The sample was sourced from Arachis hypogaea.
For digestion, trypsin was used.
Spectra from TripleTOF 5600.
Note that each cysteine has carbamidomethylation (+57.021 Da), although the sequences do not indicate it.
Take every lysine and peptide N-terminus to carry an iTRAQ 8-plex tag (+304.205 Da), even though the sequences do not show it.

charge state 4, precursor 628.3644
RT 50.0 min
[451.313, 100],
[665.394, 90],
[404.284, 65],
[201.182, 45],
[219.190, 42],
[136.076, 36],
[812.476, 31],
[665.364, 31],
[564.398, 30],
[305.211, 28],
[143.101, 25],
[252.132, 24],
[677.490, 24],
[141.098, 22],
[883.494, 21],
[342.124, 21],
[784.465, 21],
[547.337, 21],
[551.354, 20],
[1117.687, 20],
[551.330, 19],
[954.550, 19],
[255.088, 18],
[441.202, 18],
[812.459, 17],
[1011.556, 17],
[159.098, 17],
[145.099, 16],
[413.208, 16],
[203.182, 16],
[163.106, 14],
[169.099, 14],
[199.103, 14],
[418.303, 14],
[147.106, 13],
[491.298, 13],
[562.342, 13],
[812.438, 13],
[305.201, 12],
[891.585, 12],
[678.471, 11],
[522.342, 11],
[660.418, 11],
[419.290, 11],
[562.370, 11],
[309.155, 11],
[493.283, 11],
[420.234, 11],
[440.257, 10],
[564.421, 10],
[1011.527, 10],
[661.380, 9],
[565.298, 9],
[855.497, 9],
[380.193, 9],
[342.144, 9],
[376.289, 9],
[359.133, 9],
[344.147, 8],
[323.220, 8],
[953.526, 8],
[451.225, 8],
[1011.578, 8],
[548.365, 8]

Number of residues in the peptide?
Length: 18 residues.

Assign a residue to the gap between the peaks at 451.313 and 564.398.
Gap 113.085: leucine or isoleucine (L/I), residue mass 113.084.

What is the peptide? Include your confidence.
VFNFAAGPATLPEN(+0.98)VLLK
ID confidence: 0.95

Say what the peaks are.
tag ion 305.211, EN(+0.98)V internal 344.147, a1 376.289, b1 404.284, PEN(+0.98)V internal 441.202, y1 451.313, b2 551.354, y2 564.398, b3 665.394, y3 677.490, a4 784.465, b4 812.459, b5 883.494, y5 891.585, b6 954.550, b7 1011.556, y7 1117.687

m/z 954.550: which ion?
That peak, m/z 954.550, is b6: the first 6 residues (VFNFAA), charge 1+.

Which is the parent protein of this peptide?
Phosphoserine aminotransferase (Ahy_Scaffold1g107191, A0A444WUY4), residues 66 to 83.

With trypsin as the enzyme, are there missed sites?
It has none.